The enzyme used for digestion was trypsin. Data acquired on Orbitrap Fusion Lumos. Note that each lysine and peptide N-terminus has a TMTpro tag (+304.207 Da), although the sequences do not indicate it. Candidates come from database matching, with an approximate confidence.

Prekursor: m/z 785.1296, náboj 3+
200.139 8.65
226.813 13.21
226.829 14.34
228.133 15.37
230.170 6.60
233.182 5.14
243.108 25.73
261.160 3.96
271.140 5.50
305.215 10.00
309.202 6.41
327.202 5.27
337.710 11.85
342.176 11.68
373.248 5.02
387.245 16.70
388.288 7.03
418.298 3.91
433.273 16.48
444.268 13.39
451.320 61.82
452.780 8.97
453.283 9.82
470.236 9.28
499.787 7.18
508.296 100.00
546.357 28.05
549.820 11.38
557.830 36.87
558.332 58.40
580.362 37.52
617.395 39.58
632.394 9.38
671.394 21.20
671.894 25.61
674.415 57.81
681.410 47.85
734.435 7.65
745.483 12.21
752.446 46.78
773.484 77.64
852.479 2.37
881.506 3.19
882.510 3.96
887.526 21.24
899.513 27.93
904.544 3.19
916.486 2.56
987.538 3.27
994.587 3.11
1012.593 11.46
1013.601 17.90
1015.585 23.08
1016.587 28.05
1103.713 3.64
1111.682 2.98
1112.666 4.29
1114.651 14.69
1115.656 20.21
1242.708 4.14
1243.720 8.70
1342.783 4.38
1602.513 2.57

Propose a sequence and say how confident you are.
QLAGVNQVQVLFATEK (confidence 0.99)

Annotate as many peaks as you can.
internal QV-CO (200.14) | internal QV (228.13) | internal NQ (243.11) | internal LF (261.16) | internal GVN (271.14) | cleaved tag (305.22) | internal VQV (327.20) | internal VNQ (342.18) | b1 (433.27) | y1 (451.32) | internal NQVQ (470.24) | b2 (546.36) | y2 (580.36) | b3 (617.40) | b4 (674.42) | y3 (681.41) | y4-H2O (734.44) | a5 (745.48) | y4 (752.45) | b5 (773.48) | y5-H2O (881.51) | b6 (887.53) | y5 (899.51) | y6-H2O (994.59) | y6 (1012.59) | b7 (1015.59) | b7 isotope (1016.59) | b8 (1114.65) | b8 isotope (1115.66) | b9 (1242.71)

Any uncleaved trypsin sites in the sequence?
None present.

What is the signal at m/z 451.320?
Ion y1 is the peak at m/z 451.320: the last residue (K), charge 1+.

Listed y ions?
y1, y2, y3, y4, y5 and y6.

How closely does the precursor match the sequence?
The error is +0.3 ppm, given a calculated m/z of 785.1294.